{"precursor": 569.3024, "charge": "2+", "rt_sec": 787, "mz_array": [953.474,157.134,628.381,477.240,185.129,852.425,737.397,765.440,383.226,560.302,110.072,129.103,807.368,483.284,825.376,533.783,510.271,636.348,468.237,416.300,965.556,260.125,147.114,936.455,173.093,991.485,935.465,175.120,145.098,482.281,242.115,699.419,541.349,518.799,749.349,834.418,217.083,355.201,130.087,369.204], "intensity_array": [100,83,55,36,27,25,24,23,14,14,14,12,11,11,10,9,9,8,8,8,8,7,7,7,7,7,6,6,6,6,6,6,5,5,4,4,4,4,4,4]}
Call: AITDTFRADK
Certainty: confident, 99%
Close rivals: n/a
Modifications: none; Formula: C49H80N14O17; Monoisotopic mass: 1136.5826 Da; Error: +6.7 ppm; Bond coverage: 6 of 9; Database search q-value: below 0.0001; Source protein: Multiple sugar-binding periplasmic receptor ChvE (DEACI_0417, A0A8S0WW24); Order not shown by the fragments: F6-D9
Peak identities: 953.474 (y8) | 157.134 (a2) | 477.240 (y8(2+)) | 185.129 (b2) | 852.425 (y7) | 737.397 (y6) | 129.103 (y1-H2O) | 533.783 (y9(2+)) | 636.348 (y5) | 468.237 (y8-H2O(2+)) | 147.114 (y1) | 936.455 (y8-NH3) | 991.485 (b9) | 935.465 (y8-H2O) | 834.418 (y7-H2O) | 217.083 (TD internal) | 130.087 (y1-NH3) | 369.204 (y6(2+))

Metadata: Sample from Acididesulfobacillus acetoxydans. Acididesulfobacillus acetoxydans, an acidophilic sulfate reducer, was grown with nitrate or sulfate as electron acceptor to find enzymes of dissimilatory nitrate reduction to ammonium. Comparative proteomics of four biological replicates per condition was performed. Recorded for this sample: strain: DSM 29876; material: cells; medium: anoxic basal medium with glycerol and yeast extract; time: mid-exponential phase; treatment: sulfate as electron acceptor (20 mM sulfate). Peptides were generated by digestion with trypsin. The instrument in this experiment was Orbitrap Exploris 480; ions were fragmented by HCD.